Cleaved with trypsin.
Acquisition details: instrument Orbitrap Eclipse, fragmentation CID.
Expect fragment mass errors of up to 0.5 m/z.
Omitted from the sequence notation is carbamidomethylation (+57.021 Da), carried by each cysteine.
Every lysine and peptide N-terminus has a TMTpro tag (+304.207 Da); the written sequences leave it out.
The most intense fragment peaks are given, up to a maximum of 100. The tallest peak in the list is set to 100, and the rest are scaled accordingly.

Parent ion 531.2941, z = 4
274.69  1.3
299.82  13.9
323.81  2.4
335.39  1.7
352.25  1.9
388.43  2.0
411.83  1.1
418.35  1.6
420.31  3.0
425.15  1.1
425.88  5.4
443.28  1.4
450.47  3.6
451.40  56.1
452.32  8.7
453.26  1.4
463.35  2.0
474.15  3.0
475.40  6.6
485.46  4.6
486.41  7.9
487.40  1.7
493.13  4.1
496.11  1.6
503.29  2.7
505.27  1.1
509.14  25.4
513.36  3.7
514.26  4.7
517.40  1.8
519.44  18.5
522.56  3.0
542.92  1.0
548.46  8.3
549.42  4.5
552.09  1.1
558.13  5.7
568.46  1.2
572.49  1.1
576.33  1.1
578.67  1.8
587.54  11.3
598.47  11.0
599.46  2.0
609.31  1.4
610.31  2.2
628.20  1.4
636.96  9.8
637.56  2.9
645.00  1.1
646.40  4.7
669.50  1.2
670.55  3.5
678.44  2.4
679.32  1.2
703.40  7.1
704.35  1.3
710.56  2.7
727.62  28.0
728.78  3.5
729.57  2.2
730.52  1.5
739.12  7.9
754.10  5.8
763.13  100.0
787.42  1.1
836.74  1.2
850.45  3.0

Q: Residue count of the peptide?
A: It contains 14 residues.

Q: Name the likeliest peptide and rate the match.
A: DPEGFVGHPVNAFK
Confidence in the match: confident

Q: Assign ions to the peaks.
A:
y1: 451.40
y2: 598.47
y2^2: 299.82
y8^2: 587.54
y9^2: 636.96
y10^2: 710.56
y11^2: 739.12
b1: 420.31
b3: 646.40
b4: 703.40
b5: 850.45
b10^2: 670.55
b11^2: 727.62
b12^2: 763.13
y1 isotope: 452.32
y2 isotope: 599.46
b4 isotope: 704.35

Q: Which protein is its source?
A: Prolyl 4-hydroxylase subunit alpha-1 (P4HA1, P13674), residues 73 to 86.

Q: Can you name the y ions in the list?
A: y1, y2, y8, y9, y10 and y11.